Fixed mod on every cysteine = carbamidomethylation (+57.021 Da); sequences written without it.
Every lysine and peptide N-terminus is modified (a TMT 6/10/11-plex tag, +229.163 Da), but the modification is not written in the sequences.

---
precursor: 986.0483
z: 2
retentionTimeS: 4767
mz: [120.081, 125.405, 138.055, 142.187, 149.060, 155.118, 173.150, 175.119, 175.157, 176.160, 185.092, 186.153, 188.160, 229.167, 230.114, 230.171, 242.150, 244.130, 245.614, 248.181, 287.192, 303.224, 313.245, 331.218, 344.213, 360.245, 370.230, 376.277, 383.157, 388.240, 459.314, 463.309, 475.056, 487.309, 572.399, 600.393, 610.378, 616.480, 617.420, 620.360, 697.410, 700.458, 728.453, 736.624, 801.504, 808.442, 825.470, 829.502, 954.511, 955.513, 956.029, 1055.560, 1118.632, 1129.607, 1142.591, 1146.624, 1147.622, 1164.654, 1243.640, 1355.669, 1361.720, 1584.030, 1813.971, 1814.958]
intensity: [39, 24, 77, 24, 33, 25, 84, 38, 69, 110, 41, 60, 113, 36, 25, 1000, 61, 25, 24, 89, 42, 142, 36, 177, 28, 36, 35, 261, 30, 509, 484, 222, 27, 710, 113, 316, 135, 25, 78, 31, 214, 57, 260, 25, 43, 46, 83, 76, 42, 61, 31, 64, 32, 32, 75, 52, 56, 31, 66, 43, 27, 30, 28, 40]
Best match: TGVIQTSTEQSFSK
Estimated probability: 0.99
Modified residues: only the fixed ones; Molecular formula: C80[13C]8H145N19[15N]2O29; Monoisotopic mass: 1970.0726 Da; Matched intensity: 79%; Bond coverage: 13 of 13; Measured neutral mass: 1970.082 Da; Order not shown by the fragments: none
Annotated peaks:
| m/z | ion |
|---|---|
| 120.081 | F immonium |
| 230.114 | QT internal |
| 230.171 | whole tag |
| 242.150 | IQ internal |
| 303.224 | a1 |
| 331.218 | b1 |
| 360.245 | a2 |
| 370.230 | b2-H2O |
| 376.277 | y1 |
| 388.240 | b2 |
| 459.314 | a3 |
| 463.309 | y2 |
| 487.309 | b3 |
| 572.399 | a4 |
| 600.393 | b4 |
| 610.378 | y3 |
| 697.410 | y4 |
| 700.458 | a5 |
| 728.453 | b5 |
| 801.504 | a6 |
| 808.442 | y5-NH3 |
| 825.470 | y5 |
| 829.502 | b6 |
| 954.511 | y6 |
| 1055.560 | y7 |
| 1118.632 | a9 |
| 1129.607 | b9-NH3 |
| 1142.591 | y8 |
| 1146.624 | b9 |
| 1147.622 | b9 M+1 |
| 1243.640 | y9 |
| 1361.720 | b11 |

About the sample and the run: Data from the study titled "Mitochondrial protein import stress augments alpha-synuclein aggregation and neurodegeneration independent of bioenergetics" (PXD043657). The sample originates from Mus musculus. Sample conditions: material: spinal cord, Triton X-100 insoluble fraction; extract: 0.5% Triton X-100 insoluble fraction. Enzyme used for proteolysis: trypsin. Instrument used: Orbitrap Fusion Lumos.